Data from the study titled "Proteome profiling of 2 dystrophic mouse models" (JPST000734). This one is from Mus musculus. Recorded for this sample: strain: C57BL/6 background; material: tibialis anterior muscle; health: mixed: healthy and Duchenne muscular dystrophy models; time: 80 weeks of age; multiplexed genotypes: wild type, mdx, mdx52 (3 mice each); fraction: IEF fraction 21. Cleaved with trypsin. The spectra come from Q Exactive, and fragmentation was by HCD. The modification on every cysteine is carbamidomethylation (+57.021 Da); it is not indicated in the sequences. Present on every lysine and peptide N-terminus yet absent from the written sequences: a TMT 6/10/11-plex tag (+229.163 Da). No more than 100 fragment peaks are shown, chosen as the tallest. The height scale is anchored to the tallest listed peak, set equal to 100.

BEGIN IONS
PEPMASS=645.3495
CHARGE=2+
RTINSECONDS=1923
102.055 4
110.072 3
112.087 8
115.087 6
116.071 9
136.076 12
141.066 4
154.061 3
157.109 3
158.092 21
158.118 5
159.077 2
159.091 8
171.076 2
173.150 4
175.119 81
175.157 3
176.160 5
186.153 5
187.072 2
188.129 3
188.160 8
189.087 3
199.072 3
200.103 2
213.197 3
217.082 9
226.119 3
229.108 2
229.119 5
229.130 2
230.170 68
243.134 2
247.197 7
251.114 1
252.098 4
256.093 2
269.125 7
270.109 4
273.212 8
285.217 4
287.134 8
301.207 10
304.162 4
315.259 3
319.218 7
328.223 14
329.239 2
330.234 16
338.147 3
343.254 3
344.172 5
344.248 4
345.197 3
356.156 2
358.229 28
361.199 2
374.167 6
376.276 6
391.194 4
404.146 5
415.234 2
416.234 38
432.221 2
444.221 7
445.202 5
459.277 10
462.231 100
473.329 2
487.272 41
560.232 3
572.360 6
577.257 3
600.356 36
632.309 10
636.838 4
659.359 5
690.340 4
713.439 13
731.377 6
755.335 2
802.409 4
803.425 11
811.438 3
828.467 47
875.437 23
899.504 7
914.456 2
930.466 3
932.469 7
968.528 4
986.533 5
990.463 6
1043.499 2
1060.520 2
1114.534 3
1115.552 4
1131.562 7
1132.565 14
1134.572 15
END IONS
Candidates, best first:
- QELLDASER (99%)
Modifications: only the fixed ones | Formula: C51[13C]4H93N14[15N]O20 | Calculated monoisotopic mass: 1288.6826 Da | Precursor error: +1.4 ppm | Bond coverage: 8 of 8 | Stretches of unproven order: none
Peak assignments: 102.06 [imm(E)], 112.09 [imm(R-NH3)], 141.07 [internal AS-H2O], 157.11 [y1-H2O], 158.09 [y1-NH3], 159.08 [internal AS], 175.12 [y1], 187.07 [internal DA], 189.09 [internal SE-CO], 199.07 [internal SE-H2O], 217.08 [internal SE], 229.12 [internal LD], 230.17 [intact tag], 243.13 [internal EL], 287.13 [y2-NH3], 304.16 [y2], 330.23 [a1], 358.23 [b1], 374.17 [y3-NH3], 391.19 [y3], 444.22 [y4-H2O], 445.20 [y4-NH3], 459.28 [a2], 462.23 [y4], 487.27 [b2], 560.23 [y5-NH3], 572.36 [a3], 577.26 [y5], 600.36 [b3], 636.84 [precursor-NH3²⁺], 690.34 [y6], 713.44 [b4], 803.43 [y7], 811.44 [b5-NH3], 828.47 [b5], 899.50 [b6], 914.46 [y8-H2O], 932.47 [y8], 968.53 [b7-H2O], 986.53 [b7]